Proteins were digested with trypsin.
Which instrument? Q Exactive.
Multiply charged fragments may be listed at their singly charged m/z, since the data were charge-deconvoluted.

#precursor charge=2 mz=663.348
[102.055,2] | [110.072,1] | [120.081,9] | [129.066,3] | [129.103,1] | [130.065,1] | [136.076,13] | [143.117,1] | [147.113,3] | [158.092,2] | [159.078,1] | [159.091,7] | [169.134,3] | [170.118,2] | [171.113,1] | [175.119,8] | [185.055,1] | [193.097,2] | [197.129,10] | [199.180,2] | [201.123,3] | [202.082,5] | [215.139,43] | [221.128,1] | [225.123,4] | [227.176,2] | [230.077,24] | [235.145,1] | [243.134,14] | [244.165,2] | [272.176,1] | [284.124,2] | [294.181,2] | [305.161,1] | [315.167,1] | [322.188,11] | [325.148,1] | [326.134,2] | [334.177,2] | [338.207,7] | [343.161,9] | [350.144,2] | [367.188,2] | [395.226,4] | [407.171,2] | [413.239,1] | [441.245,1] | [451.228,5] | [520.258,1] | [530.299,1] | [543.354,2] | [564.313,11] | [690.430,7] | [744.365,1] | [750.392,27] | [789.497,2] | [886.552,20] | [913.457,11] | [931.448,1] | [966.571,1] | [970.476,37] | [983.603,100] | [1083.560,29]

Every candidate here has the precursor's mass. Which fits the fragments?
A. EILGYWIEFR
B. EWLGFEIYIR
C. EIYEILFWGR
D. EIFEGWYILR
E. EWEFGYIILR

Selected: A, EILGYWIEFR. Matched b and y ions: 10 for A, 1 for B, 3 for C, 3 for D and 1 for E.

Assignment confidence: secure
Ions assigned:
  175.119 y1
  322.188 y2
  451.228 y3
  564.313 y4
  750.392 y5
  913.457 y6
  970.476 y7
  1083.560 y8
  243.134 b2
  413.239 b4
  158.092 y1-NH3
  305.161 y2-NH3
  367.188 y5-NH3 2+
  225.123 b2-H2O
  338.207 b3-H2O
  395.226 b4-H2O
  744.365 b6-H2O
  102.055 a1
  215.139 a2
  143.117 LG-CO internal
  171.113 LG internal
  199.180 IL-CO internal
  227.176 IL internal
  334.177 LGY internal
  407.171 GYW internal
  520.258 LGYW internal
  120.081 Imm-F
  136.076 Imm-Y
  159.091 Imm-W